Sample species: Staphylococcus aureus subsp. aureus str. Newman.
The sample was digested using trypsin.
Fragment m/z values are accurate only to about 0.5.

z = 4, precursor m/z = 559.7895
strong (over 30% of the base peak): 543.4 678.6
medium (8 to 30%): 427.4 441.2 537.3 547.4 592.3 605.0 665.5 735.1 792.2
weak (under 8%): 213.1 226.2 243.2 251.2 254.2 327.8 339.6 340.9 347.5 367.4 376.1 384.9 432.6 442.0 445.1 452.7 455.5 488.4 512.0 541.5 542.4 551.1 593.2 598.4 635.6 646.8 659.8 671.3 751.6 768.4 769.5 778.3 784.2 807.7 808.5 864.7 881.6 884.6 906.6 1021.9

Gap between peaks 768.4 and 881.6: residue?
Difference 113.2, in line with leucine or isoleucine (L/I) (residue mass 113.1).

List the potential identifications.
NKPEGQNIFDALSQYEVKR
ID confidence: confident, 99%

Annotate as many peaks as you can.
b6^2+ = 327.8, b7^2+ = 384.9, b8^2+ or a4 = 441.2, y8^2+ = 512.0, y9^2+ = 547.4, y10^2+ = 605.0, y17^3+ = 665.5, y11^2+ = 678.6, y12^2+ = 735.1, b7 = 768.4, b7 M+1 = 769.5, y13^2+ = 792.2, b8 = 881.6

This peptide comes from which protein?
MutT/nudix family protein (NWMN_1571, A0A0H3KGZ4), residues 31 to 49.

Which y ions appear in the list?
y8, y9, y10, y11, y12, y13 and y17.

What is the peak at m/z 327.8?
m/z 327.8 = b6^2+; the first 6 residues (NKPEGQ), charge 2+.

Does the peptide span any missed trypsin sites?
n = 1; after K18.